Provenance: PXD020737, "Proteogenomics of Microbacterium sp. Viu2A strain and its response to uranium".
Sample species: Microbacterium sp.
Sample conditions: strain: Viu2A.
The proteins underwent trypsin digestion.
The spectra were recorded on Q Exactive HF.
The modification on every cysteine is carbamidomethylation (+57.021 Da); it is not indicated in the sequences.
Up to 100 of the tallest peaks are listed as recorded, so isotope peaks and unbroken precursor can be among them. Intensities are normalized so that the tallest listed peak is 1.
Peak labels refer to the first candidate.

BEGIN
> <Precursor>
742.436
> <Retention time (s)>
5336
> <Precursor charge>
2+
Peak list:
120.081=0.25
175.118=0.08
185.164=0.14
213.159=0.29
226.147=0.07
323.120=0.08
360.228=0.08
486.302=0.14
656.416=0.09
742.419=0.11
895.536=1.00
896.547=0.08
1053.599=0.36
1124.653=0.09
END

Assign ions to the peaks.
895.536 = y9+; 1053.599 = y11+; 213.159 = b2+; 120.081 = imm F; 185.164 = a2+; 486.302 = y4+; 1124.653 = y12+; 656.416 = y6+; 896.547 = y9+ 13C; 360.228 = b3+; 175.118 = y1+

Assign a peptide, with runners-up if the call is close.
LVFAGTPAAAVPTLR
Posterior probability: 99%